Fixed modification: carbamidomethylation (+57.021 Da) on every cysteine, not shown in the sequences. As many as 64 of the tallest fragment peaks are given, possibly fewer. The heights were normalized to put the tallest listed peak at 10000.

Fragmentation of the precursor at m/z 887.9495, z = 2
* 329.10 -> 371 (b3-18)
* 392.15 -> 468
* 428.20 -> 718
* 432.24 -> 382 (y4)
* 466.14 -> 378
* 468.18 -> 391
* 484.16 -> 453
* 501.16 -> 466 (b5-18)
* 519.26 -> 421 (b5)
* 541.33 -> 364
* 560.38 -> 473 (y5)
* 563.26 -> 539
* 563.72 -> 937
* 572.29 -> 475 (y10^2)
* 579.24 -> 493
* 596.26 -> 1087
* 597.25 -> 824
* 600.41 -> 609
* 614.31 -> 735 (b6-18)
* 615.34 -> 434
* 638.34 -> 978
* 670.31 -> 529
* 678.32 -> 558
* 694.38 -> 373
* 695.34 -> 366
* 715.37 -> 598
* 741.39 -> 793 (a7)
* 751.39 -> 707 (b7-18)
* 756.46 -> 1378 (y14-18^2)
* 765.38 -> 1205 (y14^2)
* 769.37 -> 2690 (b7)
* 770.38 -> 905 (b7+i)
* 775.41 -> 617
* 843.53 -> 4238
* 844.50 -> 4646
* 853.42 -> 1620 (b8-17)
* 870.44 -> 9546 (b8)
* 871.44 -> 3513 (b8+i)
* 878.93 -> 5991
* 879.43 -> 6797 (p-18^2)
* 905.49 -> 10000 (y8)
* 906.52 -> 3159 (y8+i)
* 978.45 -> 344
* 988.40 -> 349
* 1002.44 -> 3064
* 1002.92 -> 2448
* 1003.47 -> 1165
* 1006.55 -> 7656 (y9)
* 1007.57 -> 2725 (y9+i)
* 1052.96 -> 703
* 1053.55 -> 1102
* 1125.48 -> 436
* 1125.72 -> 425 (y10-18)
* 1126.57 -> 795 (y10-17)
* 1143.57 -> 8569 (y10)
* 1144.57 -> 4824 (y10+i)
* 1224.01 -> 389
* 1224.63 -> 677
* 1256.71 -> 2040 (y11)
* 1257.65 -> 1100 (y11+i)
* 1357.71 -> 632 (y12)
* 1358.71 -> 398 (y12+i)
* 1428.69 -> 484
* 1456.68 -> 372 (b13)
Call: NMTATLHTPTFQIGSR
Confidence: very high
Modifications: none
Elemental formula: C76H123N23O24S
Precursor mass error: +0.7 ppm
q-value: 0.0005
Source protein: Dihydrolipoamide acetyltransferase component of pyruvate dehydrogenase complex (BAE27_02755, A0A1E7YQM2)
Residues: 238-253
Organism: Acidithiobacillus caldus
Precursor neutral mass: 1773.884 Da
Order not shown by the fragments: N1-M2, T3-A4, P9-F11, G14-R16

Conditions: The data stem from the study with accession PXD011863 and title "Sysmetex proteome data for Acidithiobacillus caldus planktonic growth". The sample was obtained from Acidithiobacillus caldus. Experimental condition: material: planktonic cells. Peptides were produced with trypsin as the protease. Source instrument: LTQ Orbitrap Elite. MS2 resolution: low (0.5 m/z tolerance).